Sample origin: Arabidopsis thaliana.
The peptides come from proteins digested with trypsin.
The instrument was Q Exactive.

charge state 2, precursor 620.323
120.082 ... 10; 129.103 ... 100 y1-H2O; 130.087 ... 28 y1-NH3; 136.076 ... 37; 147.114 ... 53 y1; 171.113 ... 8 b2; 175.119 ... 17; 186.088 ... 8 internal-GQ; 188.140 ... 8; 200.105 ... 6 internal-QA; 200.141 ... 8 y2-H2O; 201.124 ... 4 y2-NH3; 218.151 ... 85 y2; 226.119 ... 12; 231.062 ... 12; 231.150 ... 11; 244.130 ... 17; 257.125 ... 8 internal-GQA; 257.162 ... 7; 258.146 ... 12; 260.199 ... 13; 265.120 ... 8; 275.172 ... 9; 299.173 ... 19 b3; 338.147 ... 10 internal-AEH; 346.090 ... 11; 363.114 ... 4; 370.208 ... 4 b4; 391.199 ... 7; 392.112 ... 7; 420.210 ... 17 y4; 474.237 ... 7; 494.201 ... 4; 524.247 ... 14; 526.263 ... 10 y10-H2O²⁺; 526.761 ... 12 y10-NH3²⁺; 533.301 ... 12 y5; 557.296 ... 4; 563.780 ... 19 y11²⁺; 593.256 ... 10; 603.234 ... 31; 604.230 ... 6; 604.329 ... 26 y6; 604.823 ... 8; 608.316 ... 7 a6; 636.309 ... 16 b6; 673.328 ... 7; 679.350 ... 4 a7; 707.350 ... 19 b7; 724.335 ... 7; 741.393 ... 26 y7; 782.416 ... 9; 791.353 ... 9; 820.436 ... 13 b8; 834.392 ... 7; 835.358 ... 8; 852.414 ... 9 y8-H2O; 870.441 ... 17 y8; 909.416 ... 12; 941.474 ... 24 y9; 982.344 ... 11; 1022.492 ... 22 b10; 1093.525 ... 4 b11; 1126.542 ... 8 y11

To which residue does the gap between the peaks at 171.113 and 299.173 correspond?
The spacing of 128.060 matches glutamine (Q), whose residue mass is 128.059.

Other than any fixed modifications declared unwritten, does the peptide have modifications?
The answer is no.

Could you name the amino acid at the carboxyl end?
It is lysine (K).

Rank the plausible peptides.
* LGQAEHALSDAK 0.99

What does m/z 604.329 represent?
m/z 604.329 is y6: the last 6 residues (ALSDAK), charge 1+.